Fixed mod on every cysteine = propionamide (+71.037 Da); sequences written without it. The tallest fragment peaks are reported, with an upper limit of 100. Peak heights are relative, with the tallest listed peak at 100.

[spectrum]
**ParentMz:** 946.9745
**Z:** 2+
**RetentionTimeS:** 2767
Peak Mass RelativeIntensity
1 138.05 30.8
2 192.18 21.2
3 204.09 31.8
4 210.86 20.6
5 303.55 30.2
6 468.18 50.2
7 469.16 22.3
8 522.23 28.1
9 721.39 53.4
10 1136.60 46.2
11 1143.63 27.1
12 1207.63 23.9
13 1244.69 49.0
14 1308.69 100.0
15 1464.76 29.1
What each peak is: 721.39: y7, 1136.60: y11, 1207.63: y12 +A, 1308.69: y13 +T, 1464.76: y15 +GV, 1143.63: y12-64, 1244.69: y13-64, 468.18: b6-18, 469.16: b6-17
Sequences that fit:
1. EGGANGVTATNTVSGLM(ox)GLK, 90%
Modifications: oxidation on M17
Theoretical neutral mass: 1891.9309 Da
Precursor mass error: +1.9 ppm
Intensity explained: 71%
From protein: Dihydropyrimidine dehydrogenase [NADP(+)] (DPYD, Q28007)
Location: 726-745
Protein's organism: Bos taurus
Precursor neutral mass: 1891.934 Da

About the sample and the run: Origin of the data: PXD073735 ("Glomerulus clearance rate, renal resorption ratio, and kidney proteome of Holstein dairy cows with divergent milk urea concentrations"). Sample source (organism): Bos taurus. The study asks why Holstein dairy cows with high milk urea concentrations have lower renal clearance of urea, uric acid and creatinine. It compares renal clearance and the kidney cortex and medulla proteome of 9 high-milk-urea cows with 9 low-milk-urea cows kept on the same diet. Sample details: strain: German Holstein; material: kidney cortex and medulla; medium: total mixed ration, 15% crude protein. The protein sample was treated with trypsin for digestion. The data come from Q Exactive HF.